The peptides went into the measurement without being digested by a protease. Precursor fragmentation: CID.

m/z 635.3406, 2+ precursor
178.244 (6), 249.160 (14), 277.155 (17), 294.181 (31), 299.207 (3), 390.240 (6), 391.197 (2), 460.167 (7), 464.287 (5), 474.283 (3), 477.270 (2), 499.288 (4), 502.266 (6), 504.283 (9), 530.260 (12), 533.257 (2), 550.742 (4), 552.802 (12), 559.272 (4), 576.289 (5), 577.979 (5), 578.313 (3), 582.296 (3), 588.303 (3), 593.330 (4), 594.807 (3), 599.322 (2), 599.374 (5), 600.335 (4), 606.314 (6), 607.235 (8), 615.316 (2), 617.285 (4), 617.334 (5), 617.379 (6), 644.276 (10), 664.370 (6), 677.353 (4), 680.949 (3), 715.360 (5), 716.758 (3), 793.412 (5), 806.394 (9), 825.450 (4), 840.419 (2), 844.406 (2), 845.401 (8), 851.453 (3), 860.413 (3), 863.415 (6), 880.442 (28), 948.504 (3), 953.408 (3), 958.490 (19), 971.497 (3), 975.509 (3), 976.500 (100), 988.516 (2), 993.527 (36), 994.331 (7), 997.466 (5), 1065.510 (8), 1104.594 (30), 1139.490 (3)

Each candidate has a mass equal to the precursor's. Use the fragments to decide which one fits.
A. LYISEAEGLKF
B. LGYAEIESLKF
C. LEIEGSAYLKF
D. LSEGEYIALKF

LYISEAEGLKF, labeled A.

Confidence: 99%
Explained peaks: 294.18 -> y2; 464.29 -> y4; 593.33 -> y5; 664.37 -> y6; 793.41 -> y7; 880.44 -> y8; 993.53 -> y9; 277.16 -> b2; 390.24 -> b3; 477.27 -> b4; 606.31 -> b5; 677.35 -> b6; 806.39 -> b7; 863.42 -> b8; 976.50 -> b9; 1104.59 -> b10; 552.80 -> b10^2; 975.51 -> y9-H2O; 588.30 -> b5-H2O; 845.40 -> b8-H2O; 958.49 -> b9-H2O; 249.16 -> a2; 948.50 -> a9; 299.21 -> int GLK